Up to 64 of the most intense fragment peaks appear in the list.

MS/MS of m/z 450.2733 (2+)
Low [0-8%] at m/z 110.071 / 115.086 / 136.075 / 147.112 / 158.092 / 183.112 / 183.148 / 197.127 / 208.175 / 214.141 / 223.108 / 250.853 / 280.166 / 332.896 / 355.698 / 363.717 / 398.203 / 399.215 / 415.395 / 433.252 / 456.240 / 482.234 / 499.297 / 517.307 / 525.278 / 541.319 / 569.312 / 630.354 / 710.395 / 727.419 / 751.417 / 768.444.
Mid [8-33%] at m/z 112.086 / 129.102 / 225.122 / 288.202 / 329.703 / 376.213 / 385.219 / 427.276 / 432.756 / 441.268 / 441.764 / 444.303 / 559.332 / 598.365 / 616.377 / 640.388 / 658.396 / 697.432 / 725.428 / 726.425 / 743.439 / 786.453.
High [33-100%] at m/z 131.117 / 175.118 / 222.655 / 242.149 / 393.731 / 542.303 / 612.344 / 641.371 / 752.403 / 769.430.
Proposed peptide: LQVDRLR
Reliability: 99%
Mods: none
Elemental formula: C38H70N14O11
Mass error: -3.1 ppm
Bond coverage: 6 of 6
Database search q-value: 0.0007
Source protein: Small ribosomal subunit protein uS2 (rpsB, A5FJG9)
Order not shown by the fragments: none
Fragment ions: 641.371 is y5-17, 242.149 is b2, 175.118 is y1, 393.731 is y6(2+), 769.430 is y6-17, 542.303 is y4-17, 612.344 is b5, 225.122 is b2-17, 444.303 is y3, 288.202 is y2, 658.396 is y5, 427.276 is y3-17, 640.388 is y5-18, 697.432 is a6, 385.219 is y6-17(2+), 329.703 is y5(2+), 725.428 is b6, 441.764 is prec-17(2+), 112.086 is imm R-17, 786.453 is y6, 559.332 is y4, 441.268 is prec-18(2+), 158.092 is y1-17, 768.444 is y6-18, 541.319 is y4-18, 280.166 is y4(2+), 456.240 is b4

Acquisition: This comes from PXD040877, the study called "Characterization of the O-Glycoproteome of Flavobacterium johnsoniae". The analysed material came from Flavobacterium johnsoniae UW101. The sample: strain: UW101; extract: SDS-PAGE gel bands, trypsin digest. Proteolysis: trypsin. Spectra were acquired on Orbitrap Fusion Lumos.